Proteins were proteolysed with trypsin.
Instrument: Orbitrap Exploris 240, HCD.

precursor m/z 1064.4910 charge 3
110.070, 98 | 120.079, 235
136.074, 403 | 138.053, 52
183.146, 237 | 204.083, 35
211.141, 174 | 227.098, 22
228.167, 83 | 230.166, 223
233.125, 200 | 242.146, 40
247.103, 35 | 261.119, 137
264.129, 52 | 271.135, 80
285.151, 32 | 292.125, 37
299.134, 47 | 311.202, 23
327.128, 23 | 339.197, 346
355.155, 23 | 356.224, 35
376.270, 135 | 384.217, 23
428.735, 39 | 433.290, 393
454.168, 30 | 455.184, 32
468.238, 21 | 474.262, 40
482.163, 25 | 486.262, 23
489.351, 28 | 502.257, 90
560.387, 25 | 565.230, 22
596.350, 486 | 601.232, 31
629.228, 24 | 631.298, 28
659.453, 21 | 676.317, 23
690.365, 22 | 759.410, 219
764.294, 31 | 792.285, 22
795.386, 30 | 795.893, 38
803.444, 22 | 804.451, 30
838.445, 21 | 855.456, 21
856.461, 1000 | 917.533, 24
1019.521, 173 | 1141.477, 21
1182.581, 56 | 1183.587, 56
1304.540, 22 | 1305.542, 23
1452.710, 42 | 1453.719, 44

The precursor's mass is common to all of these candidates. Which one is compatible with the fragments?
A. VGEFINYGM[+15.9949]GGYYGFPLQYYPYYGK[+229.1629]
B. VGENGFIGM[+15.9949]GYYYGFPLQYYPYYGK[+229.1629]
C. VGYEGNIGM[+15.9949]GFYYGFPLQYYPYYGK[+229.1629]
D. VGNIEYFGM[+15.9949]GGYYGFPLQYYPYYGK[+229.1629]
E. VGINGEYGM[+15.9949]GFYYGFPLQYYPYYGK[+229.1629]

Answer: D (VGNIEYFGM[+15.9949]GGYYGFPLQYYPYYGK[+229.1629]).

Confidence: almost certain
Ion assignments: 120.079 is imm(F), 136.074 is imm(Y), 183.146 is PL-CO internal, 211.141 is PL internal, 230.166 is intact tag, 233.125 is YP-CO internal, 242.146 is LQ internal, 261.119 is YP internal, 264.129 is QY-CO internal, 271.135 is b3, 285.151 is GNI internal, 292.125 is QY internal, 299.134 is YY-CO internal, 327.128 is YY internal, 339.197 is PLQ internal, 356.224 is a4, 376.270 is y1, 384.217 is b4, 428.735 is y5^2, 433.290 is y2, 455.184 is QYY internal, 486.262 is FPLQ internal, 502.257 is PLQY internal, 596.350 is y3, 676.317 is b6, 759.410 is y4, 856.461 is y5, 1019.521 is y6, 1141.477 is b11, 1182.581 is y7, 1183.587 is y7+i, 1304.540 is b12, 1305.542 is b12+i